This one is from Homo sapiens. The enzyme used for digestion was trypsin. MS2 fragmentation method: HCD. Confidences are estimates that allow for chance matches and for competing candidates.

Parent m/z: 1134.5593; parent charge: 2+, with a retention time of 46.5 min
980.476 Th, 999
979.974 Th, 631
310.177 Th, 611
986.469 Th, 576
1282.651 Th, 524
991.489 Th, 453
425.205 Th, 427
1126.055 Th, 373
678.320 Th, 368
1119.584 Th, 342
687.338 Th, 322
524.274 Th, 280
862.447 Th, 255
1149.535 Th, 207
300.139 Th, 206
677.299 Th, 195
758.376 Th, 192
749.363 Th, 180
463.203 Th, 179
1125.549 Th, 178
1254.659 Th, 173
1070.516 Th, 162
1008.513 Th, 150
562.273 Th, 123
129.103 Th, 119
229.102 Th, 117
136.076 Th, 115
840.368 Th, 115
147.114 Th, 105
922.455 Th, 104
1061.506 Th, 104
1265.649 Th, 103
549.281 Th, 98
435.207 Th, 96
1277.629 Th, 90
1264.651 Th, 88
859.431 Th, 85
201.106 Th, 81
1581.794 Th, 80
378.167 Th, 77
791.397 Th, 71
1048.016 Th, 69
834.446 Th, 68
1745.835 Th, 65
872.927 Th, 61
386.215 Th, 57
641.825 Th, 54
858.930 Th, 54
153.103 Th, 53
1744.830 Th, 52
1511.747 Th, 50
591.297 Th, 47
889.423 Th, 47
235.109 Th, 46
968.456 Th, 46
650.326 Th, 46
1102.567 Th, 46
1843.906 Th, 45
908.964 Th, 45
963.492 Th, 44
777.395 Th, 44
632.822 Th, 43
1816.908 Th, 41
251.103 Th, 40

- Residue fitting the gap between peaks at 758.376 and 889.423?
  A gap of 131.047 fits methionine (M), residue mass 131.040.

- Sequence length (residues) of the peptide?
  Residue count: 19.

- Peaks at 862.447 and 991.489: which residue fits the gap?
  Measured gap 129.042 versus residue mass 129.043: a match to glutamate (E).

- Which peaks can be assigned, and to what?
  y1	147.114
y2	310.177
y3	425.205
y4	524.274
y5	687.338
y6	758.376
y7	889.423
y8	986.469
y9	1149.535
y10	1277.629
b4	386.215
b5	549.281
b6	678.320
b7	749.363
b8	862.447
b9	991.489
b10	1119.584
b11	1282.651
b11 2+	641.825
b14	1581.794
b14 2+	791.397
b15	1744.830
b15 2+	872.927
b16	1843.906
b16 2+	922.455
b17 2+	979.974
b18 2+	1061.506
y1-H2O	129.103
y8-H2O	968.456
b10-NH3	1102.567
b11-H2O 2+	632.822
a6	650.326
a8	834.446
a9	963.492
a11	1254.659
p-H2O 2+	1125.549
p-NH3 2+	1126.055
internal PM-CO	201.106
internal PM	229.102
internal AY	235.109
internal PMA	300.139
internal YVD	378.167
internal YPMA	463.203
internal PMAYV	562.273
internal PMAYVD	677.299
imm. Y	136.076
b17 2+ isotope	980.476
b15 isotope	1745.835

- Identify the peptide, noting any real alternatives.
  * RASAYEALEKYPMAYVDYK (secure)

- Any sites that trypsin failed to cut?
  Yes: after R1 and K10 (2 in all).

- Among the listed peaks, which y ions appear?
  y1, y2, y3, y4, y5, y6, y7, y8, y9 and y10.

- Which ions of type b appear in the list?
  b4, b5, b6, b7, b8, b9, b10, b11, b14, b15, b16, b17 and b18.

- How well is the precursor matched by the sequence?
  The calculated m/z is 1134.5539, so the error is +4.8 ppm.